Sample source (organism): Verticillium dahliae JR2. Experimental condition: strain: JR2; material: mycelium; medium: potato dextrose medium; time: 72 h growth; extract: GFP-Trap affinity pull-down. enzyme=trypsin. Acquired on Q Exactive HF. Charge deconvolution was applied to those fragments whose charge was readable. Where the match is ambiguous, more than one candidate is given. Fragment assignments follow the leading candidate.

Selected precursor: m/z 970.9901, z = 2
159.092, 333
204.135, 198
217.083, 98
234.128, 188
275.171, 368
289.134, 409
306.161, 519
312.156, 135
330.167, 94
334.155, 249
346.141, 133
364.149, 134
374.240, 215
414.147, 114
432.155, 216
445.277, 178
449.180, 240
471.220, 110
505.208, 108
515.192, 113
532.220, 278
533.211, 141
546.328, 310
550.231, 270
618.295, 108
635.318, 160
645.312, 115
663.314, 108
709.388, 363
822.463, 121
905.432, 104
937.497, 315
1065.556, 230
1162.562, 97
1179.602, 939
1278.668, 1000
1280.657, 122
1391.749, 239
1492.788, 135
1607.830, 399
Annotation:
y2 204.135
y3 275.171
y4 374.240
y5 445.277
y6 546.328
y7 709.388
y9 937.497
y10 1065.556
y11 1179.602
y12 1278.668
y13 1391.749
y14 1492.788
y15 1607.830
b2 334.155
b3 449.180
b4 550.231
b5 663.314
b4-H2O 532.220
a2 306.161
a5 635.318
int(DT) 217.083
int(DTI-H2O) 312.156
int(DTI) 330.167
int(FDT-H2O) 346.141
int(FDT) 364.149
int(NQDI) 471.220
imm. W 159.092
Plausible peptides:
- WFDTIVNQDIYTAVAGK (very strong)
Mods: none; Formula: C90H133N21O27; Mass error: -1.2 ppm; Backbone bonds with an ion: 13 of 16; Protein: Elongation factor 1-gamma (BJF96_g5925, A0A2J8CL00); Residues: 188-204; Taxon: Verticillium dahliae; Neutral mass: 1939.966 Da; Order not fixed by the main ion series: W1-F2, D9-I10, G16-K17